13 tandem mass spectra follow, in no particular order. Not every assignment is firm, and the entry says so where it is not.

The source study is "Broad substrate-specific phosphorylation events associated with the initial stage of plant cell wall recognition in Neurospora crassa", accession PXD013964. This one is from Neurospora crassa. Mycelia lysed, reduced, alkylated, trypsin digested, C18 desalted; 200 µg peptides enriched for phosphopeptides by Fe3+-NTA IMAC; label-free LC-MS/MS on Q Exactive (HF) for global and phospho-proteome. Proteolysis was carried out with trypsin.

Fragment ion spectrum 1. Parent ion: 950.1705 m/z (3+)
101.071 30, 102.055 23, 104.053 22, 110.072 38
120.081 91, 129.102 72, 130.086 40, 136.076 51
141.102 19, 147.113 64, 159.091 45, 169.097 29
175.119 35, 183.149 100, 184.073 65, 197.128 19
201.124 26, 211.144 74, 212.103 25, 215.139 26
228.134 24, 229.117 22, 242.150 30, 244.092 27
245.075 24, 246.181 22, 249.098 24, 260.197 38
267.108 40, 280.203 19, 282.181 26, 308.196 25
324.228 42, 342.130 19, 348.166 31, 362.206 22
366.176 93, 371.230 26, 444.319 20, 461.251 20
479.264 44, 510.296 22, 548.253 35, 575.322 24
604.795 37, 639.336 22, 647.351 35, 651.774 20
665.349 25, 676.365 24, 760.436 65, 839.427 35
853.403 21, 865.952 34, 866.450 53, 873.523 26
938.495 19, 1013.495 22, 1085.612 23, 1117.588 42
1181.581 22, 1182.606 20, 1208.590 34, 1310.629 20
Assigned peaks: 147.113: y1 +K; 260.197: y2 +I; 575.322: y4 +WE; 676.365: y5 +T; 839.427: y6 +Y; 938.495: y7 +V; 1181.581: y9 +DQ; 1310.629: y10 +E; 865.952: y14(2+); 267.108: b2 +EH; 366.176: b3 +V; 479.264: b4 +L; 647.351: b6 +PA; 760.436: b7 +L; 873.523: b8 +I; 1117.588: b10 +DE; 129.102: y1-H2O; 130.086: y1-NH3; 371.230: y3-H2O; 249.098: b2-H2O; 348.166: b3-H2O; 461.251: b4-H2O; 102.055: a1; 141.102: internal PA-CO; 169.097: internal PA; 183.149: internal LP-CO; 201.124: internal ID-CO; 211.144: internal LP; 228.134: internal QV; 229.117: internal ID; 244.092: internal DQ; 245.075: internal DE; 282.181: internal LPA; 308.196: internal PPI; 324.228: internal PIL; 342.130: internal DEP; 510.296: internal PALID; 639.336: internal PALIDE; 665.349: internal PPILED; 101.071: Imm-Q; 110.072: Imm-H; 136.076: Imm-Y; 159.091: Imm-W; 866.450: y14(2+) 13C
Best match: EHVLPALIDEPPILEDQVYTWEIK isolated at M+1
Confidence in the match: very high, 99%
Other possibilities: none in contention

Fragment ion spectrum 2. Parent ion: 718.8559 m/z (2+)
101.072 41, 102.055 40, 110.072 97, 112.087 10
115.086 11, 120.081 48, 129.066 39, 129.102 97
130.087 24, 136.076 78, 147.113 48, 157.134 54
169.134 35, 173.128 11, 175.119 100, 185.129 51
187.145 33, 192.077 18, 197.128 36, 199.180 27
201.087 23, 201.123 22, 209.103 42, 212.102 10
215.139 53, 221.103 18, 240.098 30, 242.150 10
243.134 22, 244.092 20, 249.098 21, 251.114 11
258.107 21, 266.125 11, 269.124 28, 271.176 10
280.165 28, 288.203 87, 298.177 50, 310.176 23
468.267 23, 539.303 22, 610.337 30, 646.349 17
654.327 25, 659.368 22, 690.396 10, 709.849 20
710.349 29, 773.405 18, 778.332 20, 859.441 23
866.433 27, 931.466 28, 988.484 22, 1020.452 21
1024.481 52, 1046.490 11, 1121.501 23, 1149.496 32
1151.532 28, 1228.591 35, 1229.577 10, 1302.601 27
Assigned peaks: none made
Best match: not identified

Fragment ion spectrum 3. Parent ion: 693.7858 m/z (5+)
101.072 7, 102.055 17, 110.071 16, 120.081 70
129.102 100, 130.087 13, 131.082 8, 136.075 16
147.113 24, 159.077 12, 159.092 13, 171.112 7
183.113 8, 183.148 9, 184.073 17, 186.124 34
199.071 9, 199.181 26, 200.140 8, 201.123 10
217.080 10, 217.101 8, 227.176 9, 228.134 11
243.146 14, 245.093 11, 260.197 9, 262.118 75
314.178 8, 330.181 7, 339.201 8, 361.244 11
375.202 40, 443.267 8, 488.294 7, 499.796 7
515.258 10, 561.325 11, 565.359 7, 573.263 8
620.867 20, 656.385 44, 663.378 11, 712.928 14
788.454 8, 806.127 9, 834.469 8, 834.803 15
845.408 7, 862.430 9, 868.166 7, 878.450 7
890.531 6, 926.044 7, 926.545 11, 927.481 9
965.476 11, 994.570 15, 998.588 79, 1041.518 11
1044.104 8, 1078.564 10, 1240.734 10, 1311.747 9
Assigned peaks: 147.113: y1 +K; 260.197: y2 +L; 361.244: y3 +T; 561.325: y5 +AE; 788.454: y7 +QV; 998.588: y9 +PI; 499.796: y9(2+); 1240.734: y12 +GGK; 620.867: y12(2+); 1311.747: y13 +A; 656.385: y13(2+); 712.928: y14(2+) +L; 890.531: y18(2+); 926.044: y19(2+) +A; 994.570: y20(2+) +H; 663.378: y20(3+); 1044.104: y21(2+) +V; 834.803: y26(3+); 262.118: b2 +FN; 375.202: b3 +L; 488.294: b4 +L; 862.430: b8; 129.102: y1-H2O; 130.087: y1-NH3; 245.093: b2-NH3; 845.408: b8-NH3; 131.082: internal SA-CO; 159.077: internal SA; 171.112: internal GL; 183.113: internal LS-H2O; 186.124: internal GK; 199.071: internal SE-H2O; 199.181: internal LL-CO; 200.140: internal NL-CO; 201.123: internal LS; 217.080: internal SE; 227.176: internal LL; 228.134: internal NL; 243.146: internal GGK; 339.201: internal PIQ; 101.072: Imm-Q; 102.055: Imm-E; 110.071: Imm-H; 120.081: Imm-F; 926.545: y19(2+) 13C
Best match: FNLLSASEVSGTGLVHAGANLLAGGKPIQVAETLK isolated at M+2
Confidence in the match: very high, 99%
Other possibilities: none in contention

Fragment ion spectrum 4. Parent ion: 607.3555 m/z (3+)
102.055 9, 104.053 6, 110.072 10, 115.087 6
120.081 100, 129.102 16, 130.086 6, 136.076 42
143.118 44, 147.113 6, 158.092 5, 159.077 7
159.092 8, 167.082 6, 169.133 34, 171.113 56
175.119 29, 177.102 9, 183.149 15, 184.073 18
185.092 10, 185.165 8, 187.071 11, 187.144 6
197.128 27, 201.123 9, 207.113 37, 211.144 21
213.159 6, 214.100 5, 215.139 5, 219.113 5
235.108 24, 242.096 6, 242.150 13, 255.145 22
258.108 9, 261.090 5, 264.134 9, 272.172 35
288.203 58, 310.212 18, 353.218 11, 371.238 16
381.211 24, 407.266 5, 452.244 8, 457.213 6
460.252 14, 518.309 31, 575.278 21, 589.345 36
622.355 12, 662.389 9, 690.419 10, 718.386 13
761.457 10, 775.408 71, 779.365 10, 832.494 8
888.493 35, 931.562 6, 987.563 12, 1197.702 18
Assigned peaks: 175.119: y1 +R; 272.172: y2 +P; 371.238: y3 +V; 518.309: y4 +F; 589.345: y5 +A; 718.386: y6 +E; 775.408: y7 +G; 888.493: y8 +L; 987.563: y9 +V; 1197.702: y11 +PL; 171.113: b2 +AV; 242.150: b3 +A; 622.355: b7; 832.494: b9 +PL; 931.562: b10 +V; 158.092: y1-NH3; 255.145: y2-NH3; 143.118: a2; 159.077: internal GE-CO; 167.082: internal PS-H2O; 169.133: internal PV-CO; 183.149: internal PL-CO; 185.092: internal PS; 185.165: internal LV-CO; 187.071: internal GE; 197.128: internal PV; 211.144: internal PL; 213.159: internal LV; 219.113: internal AF; 258.108: internal GEA; 310.212: internal VPL; 381.211: internal PSPV; 407.266: internal PVPL; 102.055: Imm-E; 120.081: Imm-F
Best match: AVAPSPVPLVLGEAFVPR isolated at M+1
Confidence in the match: very high, 99%
Other possibilities: none in contention

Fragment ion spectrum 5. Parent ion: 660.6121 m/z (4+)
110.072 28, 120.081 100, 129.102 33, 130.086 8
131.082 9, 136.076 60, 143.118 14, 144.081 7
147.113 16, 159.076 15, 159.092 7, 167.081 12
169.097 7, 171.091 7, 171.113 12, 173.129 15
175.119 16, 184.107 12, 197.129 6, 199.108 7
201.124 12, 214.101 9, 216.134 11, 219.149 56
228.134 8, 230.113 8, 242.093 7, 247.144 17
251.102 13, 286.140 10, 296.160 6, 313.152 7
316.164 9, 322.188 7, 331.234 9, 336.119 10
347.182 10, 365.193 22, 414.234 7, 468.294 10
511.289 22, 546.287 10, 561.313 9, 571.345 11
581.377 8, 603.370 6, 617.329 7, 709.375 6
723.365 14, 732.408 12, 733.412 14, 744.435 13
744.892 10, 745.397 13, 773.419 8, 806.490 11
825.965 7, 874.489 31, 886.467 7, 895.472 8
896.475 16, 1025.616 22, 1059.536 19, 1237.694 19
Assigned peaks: 147.113: y1 +K; 331.234: y3 +AL; 468.294: y4 +H; 581.377: y5 +L; 744.435: y6 +Y; 1025.616: y9 +PAI; 1237.694: y11 +PD; 825.965: y15(2+); 874.489: y16(2+) +P; 247.144: b2 +VF; 129.102: y1-H2O; 130.086: y1-NH3; 316.164: b3-H2O; 219.149: a2; 131.082: internal SA-CO; 159.076: internal SA; 169.097: internal PA; 171.113: internal PT-CO; 173.129: internal SL-CO; 199.108: internal PT; 201.124: internal SL; 216.134: internal SK; 228.134: internal LN; 230.113: internal SAA; 286.140: internal PTS; 296.160: internal PPT; 322.188: internal LHA; 414.234: internal PTSK; 511.289: internal PPTSK; 110.072: Imm-H; 120.081: Imm-F; 136.076: Imm-Y
Best match: VFSAATSLNPPTSKPDPAIYLHALK isolated at M+1
Confidence in the match: high, 85%
Other possibilities: none in contention

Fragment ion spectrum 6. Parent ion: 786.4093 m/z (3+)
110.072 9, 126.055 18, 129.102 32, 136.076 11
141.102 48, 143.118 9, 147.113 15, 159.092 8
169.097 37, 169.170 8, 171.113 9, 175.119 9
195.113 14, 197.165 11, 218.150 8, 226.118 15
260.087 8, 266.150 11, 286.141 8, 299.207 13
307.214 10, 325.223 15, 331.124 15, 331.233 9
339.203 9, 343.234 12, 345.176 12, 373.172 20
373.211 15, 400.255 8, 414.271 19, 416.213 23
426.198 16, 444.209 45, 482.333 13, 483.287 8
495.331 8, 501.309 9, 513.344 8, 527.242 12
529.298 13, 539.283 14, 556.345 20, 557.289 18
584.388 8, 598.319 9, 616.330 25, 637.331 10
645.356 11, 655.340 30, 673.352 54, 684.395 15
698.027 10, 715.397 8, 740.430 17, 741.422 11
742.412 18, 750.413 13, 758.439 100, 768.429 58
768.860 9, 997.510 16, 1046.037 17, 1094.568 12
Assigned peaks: 147.113: y1 +K; 218.150: y2 +A; 331.233: y3 +L; 556.345: y5 +PQ; 997.510: y18(2+); 1046.037: y19(2+) +P; 1094.568: y20(2+) +P; 169.097: b2 +AP; 266.150: b3 +P; 129.102: y1-H2O; 141.102: a2; 339.203: internal PQL; 136.076: Imm-Y
Best match: APPPPASYRPPTNYGYAPQLAK isolated at M+1
Confidence in the match: high, 90%
Other possibilities: none in contention

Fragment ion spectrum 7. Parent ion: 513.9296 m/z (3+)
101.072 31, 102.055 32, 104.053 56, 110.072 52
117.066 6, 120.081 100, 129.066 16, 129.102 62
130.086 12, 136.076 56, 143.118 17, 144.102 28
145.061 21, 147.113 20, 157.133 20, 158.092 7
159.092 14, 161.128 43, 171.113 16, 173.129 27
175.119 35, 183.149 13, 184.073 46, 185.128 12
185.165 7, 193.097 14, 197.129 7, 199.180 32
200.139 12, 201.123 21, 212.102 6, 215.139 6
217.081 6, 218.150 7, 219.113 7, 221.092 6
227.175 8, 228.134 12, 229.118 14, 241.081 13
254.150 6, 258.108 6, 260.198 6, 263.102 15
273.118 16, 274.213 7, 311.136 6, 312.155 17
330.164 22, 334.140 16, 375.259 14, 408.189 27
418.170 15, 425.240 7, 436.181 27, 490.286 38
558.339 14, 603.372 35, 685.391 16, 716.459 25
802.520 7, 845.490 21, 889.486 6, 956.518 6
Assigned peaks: none made
Best match: unassigned

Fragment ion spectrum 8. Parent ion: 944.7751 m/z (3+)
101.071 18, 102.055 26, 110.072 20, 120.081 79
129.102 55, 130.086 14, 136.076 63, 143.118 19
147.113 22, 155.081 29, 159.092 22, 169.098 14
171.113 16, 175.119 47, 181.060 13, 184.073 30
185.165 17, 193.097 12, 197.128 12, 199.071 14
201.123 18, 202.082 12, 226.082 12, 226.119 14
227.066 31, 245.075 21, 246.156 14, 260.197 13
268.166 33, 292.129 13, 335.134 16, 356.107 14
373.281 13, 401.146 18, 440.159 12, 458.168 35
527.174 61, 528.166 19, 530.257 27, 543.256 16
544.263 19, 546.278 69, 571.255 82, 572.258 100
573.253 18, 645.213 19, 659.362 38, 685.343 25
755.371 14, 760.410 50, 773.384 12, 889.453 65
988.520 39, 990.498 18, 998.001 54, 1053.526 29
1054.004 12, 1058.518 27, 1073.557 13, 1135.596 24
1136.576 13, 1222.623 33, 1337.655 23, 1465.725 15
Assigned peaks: 175.119: y1 +R; 246.156: y2 +A; 546.278: y5 +GGW; 659.362: y6 +L; 760.410: y7 +T; 889.453: y8 +E; 988.520: y9 +V; 1135.596: y10 +F; 1222.623: y11 +S; 1337.655: y12 +D; 998.001: y18(2+); 245.075: b2 +ED; 1053.526: y19-NH3(2+); 227.066: b2-H2O; 356.107: b3-H2O; 527.174: b5-H2O; 102.055: a1; 143.118: internal GL-CO; 155.081: internal PG; 171.113: internal GL; 226.119: internal QP; 268.166: internal PGL; 292.129: internal YQ; 335.134: internal NGY; 530.257: internal PGLFD; 101.071: Imm-Q; 120.081: Imm-F; 136.076: Imm-Y; 159.092: Imm-W
Best match: EDENGYQPGLFDKDSFVETLGGWAR isolated at M+2
Confidence in the match: high, 95%
Other possibilities: none in contention

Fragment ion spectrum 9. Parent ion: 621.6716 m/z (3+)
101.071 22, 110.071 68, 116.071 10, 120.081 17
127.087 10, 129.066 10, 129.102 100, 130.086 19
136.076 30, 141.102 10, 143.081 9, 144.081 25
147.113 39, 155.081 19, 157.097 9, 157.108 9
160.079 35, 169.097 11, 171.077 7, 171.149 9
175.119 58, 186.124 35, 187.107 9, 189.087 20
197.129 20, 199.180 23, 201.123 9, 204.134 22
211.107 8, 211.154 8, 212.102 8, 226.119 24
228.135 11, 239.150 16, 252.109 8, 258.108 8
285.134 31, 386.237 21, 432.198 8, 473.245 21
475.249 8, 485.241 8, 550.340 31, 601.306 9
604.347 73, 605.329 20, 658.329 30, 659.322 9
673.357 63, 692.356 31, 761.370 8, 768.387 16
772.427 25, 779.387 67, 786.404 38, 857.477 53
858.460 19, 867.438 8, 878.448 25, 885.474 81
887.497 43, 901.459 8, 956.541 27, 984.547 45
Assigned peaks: 147.113: y1 +K; 605.329: y5; 692.356: y6 +S; 779.387: y7 +S; 878.448: y8 +V; 189.087: b2 +ST; 786.404: b8; 885.474: b9 +V; 984.547: b10 +V; 858.460: b17(2+); 129.102: y1-H2O; 130.086: y1-NH3; 116.071: y2-NH3(2+); 761.370: y7-H2O; 171.077: b2-H2O; 768.387: b8-H2O; 857.477: a9; 101.071: Imm-Q
Best match: STVSRPASVVVSSTQQTK isolated at M+1
Confidence in the match: high, 90%
Other possibilities: none in contention

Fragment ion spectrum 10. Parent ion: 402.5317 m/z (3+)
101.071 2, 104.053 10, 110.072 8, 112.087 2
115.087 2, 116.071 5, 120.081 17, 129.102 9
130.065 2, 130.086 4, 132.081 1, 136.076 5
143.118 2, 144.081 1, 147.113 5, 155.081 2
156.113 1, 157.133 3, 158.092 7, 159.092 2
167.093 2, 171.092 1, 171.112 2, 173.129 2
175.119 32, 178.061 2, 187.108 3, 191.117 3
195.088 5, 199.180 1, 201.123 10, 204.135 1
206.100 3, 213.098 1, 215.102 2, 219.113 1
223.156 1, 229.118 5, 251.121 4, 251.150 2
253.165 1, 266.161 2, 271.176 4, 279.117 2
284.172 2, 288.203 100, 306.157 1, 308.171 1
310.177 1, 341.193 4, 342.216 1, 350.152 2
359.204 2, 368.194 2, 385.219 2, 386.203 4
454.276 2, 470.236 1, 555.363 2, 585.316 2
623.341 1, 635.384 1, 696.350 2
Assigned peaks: 147.113: y1 +K; 284.172: y2 +H; 341.193: y3 +G; 454.276: y4 +I; 585.316: y5 +M; 279.117: b2 +MF; 350.152: b3 +A; 129.102: y1-H2O; 130.086: y1-NH3; 266.161: y2-H2O; 696.350: y6-NH3; 251.121: a2; 308.171: internal IGH; 101.071: Imm-Q; 104.053: Imm-M; 110.072: Imm-H; 120.081: Imm-F
Best match: MFAE[+14.0157]QMIGHK
Confidence in the match: moderate, 75%
Other possibilities: none in contention

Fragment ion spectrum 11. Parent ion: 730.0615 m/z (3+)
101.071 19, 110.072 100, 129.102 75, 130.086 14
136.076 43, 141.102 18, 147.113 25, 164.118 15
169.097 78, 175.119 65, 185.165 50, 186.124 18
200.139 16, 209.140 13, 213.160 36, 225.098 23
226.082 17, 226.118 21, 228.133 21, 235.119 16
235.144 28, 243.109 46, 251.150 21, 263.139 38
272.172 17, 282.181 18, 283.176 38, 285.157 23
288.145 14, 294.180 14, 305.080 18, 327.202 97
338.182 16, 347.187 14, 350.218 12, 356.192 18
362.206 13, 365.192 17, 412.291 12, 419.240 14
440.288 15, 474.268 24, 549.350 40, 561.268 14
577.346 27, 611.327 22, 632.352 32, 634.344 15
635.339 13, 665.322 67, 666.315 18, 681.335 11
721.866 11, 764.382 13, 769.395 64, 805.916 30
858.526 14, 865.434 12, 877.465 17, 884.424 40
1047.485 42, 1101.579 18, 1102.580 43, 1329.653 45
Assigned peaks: 175.119: y1 +R; 474.268: y4 +AID; 611.327: y5 +H; 769.395: y7 +GT; 884.424: y8 +D; 1047.485: y9 +Y; 1329.653: y12 +PGK; 721.866: y13(2+) +L; 805.916: y15(2+) +PA; 213.160: b2 +VI; 327.202: b3 +N; 440.288: b4 +L; 577.346: b5 +H; 858.526: b8 +PAL; 865.434: y16-H2O(2+); 185.165: a2; 412.291: a4; 549.350: a5; 141.102: internal PA-CO; 169.097: internal PA; 186.124: internal GK; 200.139: internal IN-CO; 228.133: internal IN; 235.119: internal HP; 251.150: internal LH; 282.181: internal PAL; 283.176: internal PGK; 365.192: internal NLH; 419.240: internal LHPA; 561.268: internal PGKYD; 110.072: Imm-H; 136.076: Imm-Y
Best match: VINLHPALPGKYDGTHAIDR isolated at M+1
Confidence in the match: very high, 99%
Other possibilities: none in contention

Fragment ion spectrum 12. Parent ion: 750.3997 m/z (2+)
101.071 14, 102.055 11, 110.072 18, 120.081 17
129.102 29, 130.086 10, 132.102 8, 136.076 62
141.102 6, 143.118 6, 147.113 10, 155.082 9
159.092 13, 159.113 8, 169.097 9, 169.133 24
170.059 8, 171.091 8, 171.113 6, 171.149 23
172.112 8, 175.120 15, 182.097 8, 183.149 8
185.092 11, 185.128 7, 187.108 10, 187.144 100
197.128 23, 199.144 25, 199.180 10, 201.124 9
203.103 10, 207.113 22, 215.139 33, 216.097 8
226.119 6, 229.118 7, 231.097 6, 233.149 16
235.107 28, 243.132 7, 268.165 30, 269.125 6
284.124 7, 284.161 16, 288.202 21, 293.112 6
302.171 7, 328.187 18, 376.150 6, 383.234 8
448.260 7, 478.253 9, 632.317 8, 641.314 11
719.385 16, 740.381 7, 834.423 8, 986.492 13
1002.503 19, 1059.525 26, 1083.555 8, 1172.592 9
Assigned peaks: none made
Best match: no reliable match

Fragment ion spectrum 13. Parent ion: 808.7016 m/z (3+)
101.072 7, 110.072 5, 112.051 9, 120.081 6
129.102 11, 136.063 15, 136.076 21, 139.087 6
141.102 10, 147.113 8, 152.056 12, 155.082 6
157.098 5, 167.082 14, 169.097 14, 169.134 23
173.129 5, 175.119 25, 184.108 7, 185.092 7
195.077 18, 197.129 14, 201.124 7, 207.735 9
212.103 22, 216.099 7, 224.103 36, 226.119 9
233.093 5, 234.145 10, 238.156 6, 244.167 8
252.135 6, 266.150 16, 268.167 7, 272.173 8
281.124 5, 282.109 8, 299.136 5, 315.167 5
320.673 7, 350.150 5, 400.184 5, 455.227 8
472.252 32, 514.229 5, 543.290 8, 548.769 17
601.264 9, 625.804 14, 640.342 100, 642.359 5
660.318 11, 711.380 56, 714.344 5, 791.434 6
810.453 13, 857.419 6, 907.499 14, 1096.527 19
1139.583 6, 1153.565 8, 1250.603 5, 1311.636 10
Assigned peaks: 175.119: y1 +R; 472.252: y4 +PAE; 543.290: y5 +A; 640.342: y6 +P; 320.673: y6(2+); 711.380: y7 +A; 810.453: y8 +V; 907.499: y9 +P; 212.103: b2 +NP; 299.136: b3 +S; 514.229: b5 +SQ; 601.264: b6 +S; 714.344: b7 +L; 455.227: y4-NH3; 1139.583: y11-H2O; 1311.636: y13-H2O; 195.077: b2-NH3; 281.124: b3-H2O; 282.109: b3-NH3; 184.108: a2; 129.102: internal VG-CO; 141.102: internal AP-CO; 157.098: internal VG; 167.082: internal PS-H2O; 169.097: internal AP; 169.134: internal PV-CO; 173.129: internal SL-CO; 185.092: internal PS; 197.129: internal PV; 201.124: internal SL; 216.099: internal SQ; 266.150: internal PAP; 268.167: internal PVA; 315.167: internal SLN; 400.184: internal PSSQ; 101.072: Imm-Q; 136.076: Imm-Y
Best match: NPSSQSLNS[+79.9663]VGDYSPVAPAPAER isolated at M+1
Confidence in the match: high, 90%
Other possibilities: none in contention